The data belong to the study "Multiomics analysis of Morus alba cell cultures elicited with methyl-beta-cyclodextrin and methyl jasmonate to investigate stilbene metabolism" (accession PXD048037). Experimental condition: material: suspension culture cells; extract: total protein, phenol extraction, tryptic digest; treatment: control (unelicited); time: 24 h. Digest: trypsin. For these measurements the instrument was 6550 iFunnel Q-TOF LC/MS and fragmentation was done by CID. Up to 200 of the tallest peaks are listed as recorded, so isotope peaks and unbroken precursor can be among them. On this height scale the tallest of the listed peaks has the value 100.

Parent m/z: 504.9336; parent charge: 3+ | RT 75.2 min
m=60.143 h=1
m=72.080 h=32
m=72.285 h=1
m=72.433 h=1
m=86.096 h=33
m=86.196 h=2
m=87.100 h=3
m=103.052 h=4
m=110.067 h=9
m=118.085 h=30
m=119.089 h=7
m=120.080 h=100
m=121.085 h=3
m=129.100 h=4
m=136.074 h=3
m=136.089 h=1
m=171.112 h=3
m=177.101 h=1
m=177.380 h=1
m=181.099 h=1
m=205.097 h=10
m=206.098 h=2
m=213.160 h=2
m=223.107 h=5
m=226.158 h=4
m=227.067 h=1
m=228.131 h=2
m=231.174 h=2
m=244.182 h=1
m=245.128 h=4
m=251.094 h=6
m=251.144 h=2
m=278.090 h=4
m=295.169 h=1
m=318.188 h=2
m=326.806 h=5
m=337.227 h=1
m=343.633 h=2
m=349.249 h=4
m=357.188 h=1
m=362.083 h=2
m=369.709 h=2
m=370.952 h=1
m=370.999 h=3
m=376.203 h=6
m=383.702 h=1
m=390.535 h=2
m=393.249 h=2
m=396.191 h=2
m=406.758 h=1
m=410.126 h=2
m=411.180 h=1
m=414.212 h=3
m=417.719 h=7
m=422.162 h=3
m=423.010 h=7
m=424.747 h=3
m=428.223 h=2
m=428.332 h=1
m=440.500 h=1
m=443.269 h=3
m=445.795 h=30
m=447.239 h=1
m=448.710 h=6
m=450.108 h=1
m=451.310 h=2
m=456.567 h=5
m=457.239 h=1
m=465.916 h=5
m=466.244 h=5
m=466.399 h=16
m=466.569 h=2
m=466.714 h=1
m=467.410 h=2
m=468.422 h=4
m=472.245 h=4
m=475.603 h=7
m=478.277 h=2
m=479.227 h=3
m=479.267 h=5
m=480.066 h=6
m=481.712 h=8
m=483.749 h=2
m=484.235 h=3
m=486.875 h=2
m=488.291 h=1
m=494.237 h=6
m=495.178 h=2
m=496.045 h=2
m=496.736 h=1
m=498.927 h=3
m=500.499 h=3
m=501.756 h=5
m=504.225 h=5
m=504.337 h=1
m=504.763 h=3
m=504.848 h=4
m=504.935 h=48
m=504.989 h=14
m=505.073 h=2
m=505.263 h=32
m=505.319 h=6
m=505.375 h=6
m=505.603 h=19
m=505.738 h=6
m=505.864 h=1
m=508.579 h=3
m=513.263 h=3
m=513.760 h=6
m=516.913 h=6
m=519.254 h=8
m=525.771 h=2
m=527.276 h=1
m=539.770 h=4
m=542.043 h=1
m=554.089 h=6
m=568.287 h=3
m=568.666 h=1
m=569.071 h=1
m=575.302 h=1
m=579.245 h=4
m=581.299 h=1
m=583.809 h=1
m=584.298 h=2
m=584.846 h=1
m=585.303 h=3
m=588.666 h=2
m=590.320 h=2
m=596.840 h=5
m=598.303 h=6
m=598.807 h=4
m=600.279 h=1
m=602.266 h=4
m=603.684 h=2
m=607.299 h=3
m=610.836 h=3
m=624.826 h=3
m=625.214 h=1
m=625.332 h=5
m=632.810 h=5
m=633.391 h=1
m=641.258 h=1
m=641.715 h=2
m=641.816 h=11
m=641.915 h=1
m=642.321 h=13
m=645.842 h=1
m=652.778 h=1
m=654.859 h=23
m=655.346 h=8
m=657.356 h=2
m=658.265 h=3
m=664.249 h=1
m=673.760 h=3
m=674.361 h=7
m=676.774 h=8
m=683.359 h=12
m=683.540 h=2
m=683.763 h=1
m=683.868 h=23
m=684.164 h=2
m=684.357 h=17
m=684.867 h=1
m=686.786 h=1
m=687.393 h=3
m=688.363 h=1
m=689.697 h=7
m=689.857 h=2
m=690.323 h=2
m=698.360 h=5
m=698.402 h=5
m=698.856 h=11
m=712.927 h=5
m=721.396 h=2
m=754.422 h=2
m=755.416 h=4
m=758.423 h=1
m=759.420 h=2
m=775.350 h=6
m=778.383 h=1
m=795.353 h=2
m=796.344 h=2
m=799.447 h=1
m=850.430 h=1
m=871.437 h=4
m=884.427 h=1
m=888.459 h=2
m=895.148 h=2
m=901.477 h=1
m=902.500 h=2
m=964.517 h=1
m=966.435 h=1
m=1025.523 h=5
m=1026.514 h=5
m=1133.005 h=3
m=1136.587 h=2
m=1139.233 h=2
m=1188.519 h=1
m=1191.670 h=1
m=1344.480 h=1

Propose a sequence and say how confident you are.
FGLGLHLYHEDLV
Estimated probability: 99%

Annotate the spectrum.
72.08 -> V immonium, 86.10 -> L/I immonium, 87.10 -> L/I immonium M+1, 118.09 -> y1, 119.09 -> y1 M+1, 120.08 -> F immonium, 121.09 -> F immonium M+1, 136.07 -> Y immonium, 171.11 -> int GL, 177.10 -> a2, 205.10 -> b2, 206.10 -> b2 M+1, 213.16 -> y2-18, 231.17 -> y2, 357.19 -> b4-18, 414.21 -> int HLY, 488.29 -> b5, 498.93 -> precursor-18^3, 504.94 -> precursor^3, 513.26 -> y8^2, 575.30 -> b10-18^2, 584.30 -> b10^2, 598.30 -> y10^2, 598.81 -> y10^2 M+1, 625.33 -> b6, 632.81 -> b11-18^2, 641.82 -> b11^2, 642.32 -> b11^2 M+1, 645.84 -> y11-18^2, 654.86 -> y11^2, 674.36 -> y12-18^2, 683.36 -> y12^2, 698.36 -> b12^2, 775.35 -> y6, 888.46 -> y7, 901.48 -> b8, 1025.52 -> y8

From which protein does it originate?
DNA repair RAD52-like protein (L484_012654, W9SK35, Morus notabilis), residues 176 to 188.

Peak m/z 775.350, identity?
You are looking at y6 at m/z 775.350, which corresponds to the last 6 residues (YHEDLV), charge 1+.